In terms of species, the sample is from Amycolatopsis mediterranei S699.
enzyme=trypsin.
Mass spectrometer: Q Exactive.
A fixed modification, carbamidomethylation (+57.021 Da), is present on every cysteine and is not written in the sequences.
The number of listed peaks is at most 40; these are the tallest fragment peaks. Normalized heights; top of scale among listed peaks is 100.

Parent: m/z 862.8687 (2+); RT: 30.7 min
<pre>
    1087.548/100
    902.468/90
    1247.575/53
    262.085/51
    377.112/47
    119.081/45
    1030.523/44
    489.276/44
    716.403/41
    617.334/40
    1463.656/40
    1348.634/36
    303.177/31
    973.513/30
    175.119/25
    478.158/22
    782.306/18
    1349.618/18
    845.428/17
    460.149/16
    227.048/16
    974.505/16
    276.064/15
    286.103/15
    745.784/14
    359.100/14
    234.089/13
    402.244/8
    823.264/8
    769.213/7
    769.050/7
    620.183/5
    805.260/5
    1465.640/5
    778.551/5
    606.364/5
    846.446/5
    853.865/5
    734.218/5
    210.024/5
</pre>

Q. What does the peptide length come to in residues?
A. 16 residues in total.

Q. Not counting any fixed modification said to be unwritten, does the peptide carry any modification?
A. No modifications to list.

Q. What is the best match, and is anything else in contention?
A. TCDTCGGAGEVQSVQR (confidence 0.99)

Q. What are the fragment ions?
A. 1087.548 -> y_11, 902.468 -> y_8, 1247.575 -> y_12, 262.085 -> b_2, 377.112 -> b_3, 1030.523 -> y_10, 489.276 -> y_4, 716.403 -> y_6, 617.334 -> y_5, 1463.656 -> y_14, 1348.634 -> y_13, 303.177 -> y_2, 973.513 -> y_9, 175.119 -> y_1, 478.158 -> b_4, 460.149 -> b_4-H2O, 276.064 -> int. CD, 359.100 -> b_3-H2O, 234.089 -> a_2, 402.244 -> y_3, 823.264 -> b_8, 620.183 -> b_5-H2O, 805.260 -> b_8-H2O, 853.865 -> p-H2O^2, 734.218 -> b_7-H2O

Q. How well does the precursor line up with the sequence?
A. Calculated m/z: 862.8700; error: -1.5 ppm.

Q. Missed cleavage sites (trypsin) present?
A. No.